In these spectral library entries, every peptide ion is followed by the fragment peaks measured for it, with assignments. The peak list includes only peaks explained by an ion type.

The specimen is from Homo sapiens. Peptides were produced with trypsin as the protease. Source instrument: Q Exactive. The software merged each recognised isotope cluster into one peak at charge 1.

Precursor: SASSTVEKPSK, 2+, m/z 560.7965
- [1120.577, 1000] (precursor)
- [159.076, 443] (b2)
- [481.761, 373] (y9++)
- [331.199, 360] (y3)
- [687.402, 175] (y6)
- [962.525, 173] (y9)
- [788.454, 163] (y7)
- [875.493, 160] (y8)
- [588.330, 116] (y5)
- [246.108, 115] (b3)
- [147.112, 100] (y1)
Confidence in the match: secure

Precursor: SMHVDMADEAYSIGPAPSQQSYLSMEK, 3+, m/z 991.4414
- [1297.602, 1000] (y11)
- [1465.694, 586] (y13)
- [1522.709, 586] (y14)
- [1087.412, 269] (b10)
- [1016.380, 239] (b9)
- [1319.498, 143] (b12-H2O)
- [1507.620, 143] (b14)
- [1432.580, 123] (b13-H2O)
- [1250.462, 96] (b11)
- [494.227, 74] (y4)
- [887.334, 70] (b8)
- [985.461, 69] (y8)
- [857.403, 61] (y7)
- [607.311, 41] (y5)
- [701.273, 40] (b6)
- [356.139, 40] (b3)
- [1338.525, 39] (b12 iso1)
- [226.117, 37] (int(GPA))
- [570.231, 36] (b5)
- [1450.591, 35] (b13)
- [1337.511, 35] (b12)
- [155.081, 35] (int(GP))
- [1200.553, 34] (y10)
- [772.314, 31] (b7)
- [544.213, 21] (b10++)
- [407.194, 21] (y3)
- [1368.635, 20] (y12)
- [455.206, 20] (b4)
- [640.792, 19] (y11-NH3++)
- [1675.718, 18] (b16)
- [276.154, 17] (y2)
- [660.249, 17] (b12-H2O++)
- [1113.520, 17] (y9)
- [147.112, 16] (y1)
- [625.735, 15] (b11++)
- [258.143, 11] (y2-H2O)
- [313.148, 11] (int(PSQ))
- [441.209, 10] (int(PSQQ))
Confidence in the match: secure

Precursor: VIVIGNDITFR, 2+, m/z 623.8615
- [822.406, 1000] (y7)
- [1034.558, 870] (y9)
- [935.492, 771] (y8)
- [185.164, 622] (a2)
- [213.159, 599] (b2)
- [312.226, 216] (b3)
- [765.384, 121] (y6)
- [536.322, 100] (y4)
- [175.118, 62] (y1)
- [423.234, 51] (y3)
- [285.155, 37] (int(IGN))
- [651.347, 23] (y5)
- [918.477, 23] (y8-NH3)
- [468.249, 21] (y8++)
- [517.787, 19] (y9++)
- [805.377, 17] (y7-NH3)
- [1147.632, 16] (y10)
Confidence in the match: secure

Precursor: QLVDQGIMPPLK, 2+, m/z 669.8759
- [454.300, 1000] (y4)
- [998.530, 393] (y9)
- [1097.597, 378] (y10)
- [755.448, 314] (y7)
- [214.154, 291] (a2)
- [585.341, 231] (y5)
- [624.295, 166] (b6-NH3)
- [867.439, 153] (b8-H2O)
- [242.148, 139] (b2)
- [883.507, 130] (y8)
- [357.249, 122] (y3)
- [736.398, 104] (b7-H2O)
- [341.216, 98] (b3)
- [224.138, 85] (b2-H2O)
- [215.101, 80] (int(VD))
- [147.112, 79] (y1)
- [436.291, 72] (y4-H2O)
- [438.234, 64] (b4-H2O)
- [324.189, 50] (b3-NH3)
- [244.092, 36] (int(DQ))
- [323.206, 35] (b3-H2O)
- [308.196, 34] (int(PPL))
- [185.164, 33] (int(LV-CO))
- [213.159, 29] (int(LV))
- [439.214, 29] (b4-NH3)
- [866.474, 29] (y8-NH3)
- [343.159, 27] (int(VDQ))
- [301.113, 24] (int(DQG))
- [623.313, 22] (b6-H2O)
- [225.124, 22] (b2-NH3)
- [216.098, 21] (int(DQ-CO))
- [414.198, 17] (int(DQGI))
- [187.107, 14] (int(VD-CO))
Confidence in the match: secure

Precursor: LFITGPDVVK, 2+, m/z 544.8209
- [715.394, 1000] (y7)
- [828.475, 870] (y8)
- [233.163, 802] (a2)
- [261.158, 576] (b2)
- [614.348, 471] (y6)
- [975.545, 191] (y9)
- [557.318, 120] (y5)
- [215.138, 85] (int(IT))
- [371.154, 41] (int(TGPD))
- [213.086, 41] (int(PD))
- [246.180, 37] (y2)
- [270.106, 34] (int(GPD))
- [312.153, 34] (int(PDV))
- [810.462, 32] (y8-H2O)
- [147.112, 32] (y1)
- [187.142, 30] (int(IT-CO))
- [369.175, 27] (int(GPDV))
- [374.239, 25] (b3)
- [345.250, 25] (y3)
- [362.205, 19] (int(FIT))
Confidence in the match: secure